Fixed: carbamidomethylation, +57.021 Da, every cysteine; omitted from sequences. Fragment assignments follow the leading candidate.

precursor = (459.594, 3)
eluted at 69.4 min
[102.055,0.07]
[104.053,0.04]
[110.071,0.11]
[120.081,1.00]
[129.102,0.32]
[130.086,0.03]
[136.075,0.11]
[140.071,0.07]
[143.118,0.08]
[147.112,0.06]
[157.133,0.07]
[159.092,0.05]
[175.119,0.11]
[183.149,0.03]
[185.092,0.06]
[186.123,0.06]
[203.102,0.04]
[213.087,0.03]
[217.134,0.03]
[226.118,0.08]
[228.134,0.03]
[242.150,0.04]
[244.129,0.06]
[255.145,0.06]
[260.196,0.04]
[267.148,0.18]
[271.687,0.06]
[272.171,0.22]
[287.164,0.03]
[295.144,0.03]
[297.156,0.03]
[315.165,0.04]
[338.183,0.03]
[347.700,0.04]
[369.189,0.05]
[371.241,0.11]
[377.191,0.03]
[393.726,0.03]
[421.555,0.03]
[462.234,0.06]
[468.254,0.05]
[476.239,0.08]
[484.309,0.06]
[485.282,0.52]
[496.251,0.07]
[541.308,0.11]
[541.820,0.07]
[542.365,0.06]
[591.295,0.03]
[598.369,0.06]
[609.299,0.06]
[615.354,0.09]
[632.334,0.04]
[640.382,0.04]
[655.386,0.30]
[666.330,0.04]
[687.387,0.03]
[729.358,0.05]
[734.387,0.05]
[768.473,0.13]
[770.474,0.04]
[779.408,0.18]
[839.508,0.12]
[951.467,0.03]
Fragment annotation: 175.119 (y1), 272.171 (y2), 371.241 (y3), 186.123 (y3(2+)), 485.282 (y4), 598.369 (y5), 655.386 (y6), 768.473 (y7), 839.508 (y8), 484.309 (y9(2+)), 541.820 (y10(2+)), 615.354 (y11(2+)), 295.144 (b2), 609.299 (b5), 779.408 (b7), 255.145 (y2-NH3), 468.254 (y4-NH3), 591.295 (b5-H2O), 267.148 (a2), 228.134 (internal IN), 242.150 (internal AIG), 244.129 (internal DK), 315.165 (internal DKA), 462.234 (internal FDKA), 120.081 (imm(F))
Match: FFDKAIGINVPR, probability 99%
Molecular formula: C65H101N17O16
Calculated mass: 1375.7612 Da
Matched intensity: 61%
Cleavages seen: 11 of 11
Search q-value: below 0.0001

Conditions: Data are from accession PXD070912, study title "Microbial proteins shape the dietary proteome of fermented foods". The sample: material: tempeh; extract: SDS lysate, S-Trap tryptic peptides. Digestion protease: trypsin. Note that the data were acquired on Orbitrap Exploris 480 with HCD fragmentation.